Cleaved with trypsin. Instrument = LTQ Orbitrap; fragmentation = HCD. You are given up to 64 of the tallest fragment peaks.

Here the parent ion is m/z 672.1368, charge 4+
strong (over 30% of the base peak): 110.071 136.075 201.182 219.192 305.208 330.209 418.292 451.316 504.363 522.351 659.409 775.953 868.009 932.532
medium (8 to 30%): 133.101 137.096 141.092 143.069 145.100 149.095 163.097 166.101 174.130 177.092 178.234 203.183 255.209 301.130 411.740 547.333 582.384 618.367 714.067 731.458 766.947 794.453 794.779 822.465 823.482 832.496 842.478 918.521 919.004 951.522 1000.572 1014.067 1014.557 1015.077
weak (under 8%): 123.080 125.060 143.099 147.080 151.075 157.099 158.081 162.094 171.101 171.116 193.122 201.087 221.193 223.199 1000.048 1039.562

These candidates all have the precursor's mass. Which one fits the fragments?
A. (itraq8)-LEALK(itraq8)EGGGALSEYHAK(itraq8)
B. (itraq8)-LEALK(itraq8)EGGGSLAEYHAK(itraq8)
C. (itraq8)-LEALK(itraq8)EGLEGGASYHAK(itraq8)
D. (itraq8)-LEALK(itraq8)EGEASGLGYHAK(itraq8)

Answer: B, (itraq8)-LEALK(itraq8)EGGGSLAEYHAK(itraq8).

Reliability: 0.99
Annotated peaks: 451.316 y1; 522.351 y2; 659.409 y3; 330.209 y3^2+; 822.465 y4; 411.740 y4^2+; 951.522 y5; 418.292 b1; 547.333 b2; 618.367 b3; 731.458 b4; 582.384 b5^2+; 775.953 b10^2+; 832.496 b11^2+; 868.009 b12^2+; 932.532 b13^2+; 1014.067 b14^2+; 766.947 b10-H2O^2+; 823.482 b11-H2O^2+; 201.087 int EA; 301.130 int YH; 110.071 Imm-H; 136.075 Imm-Y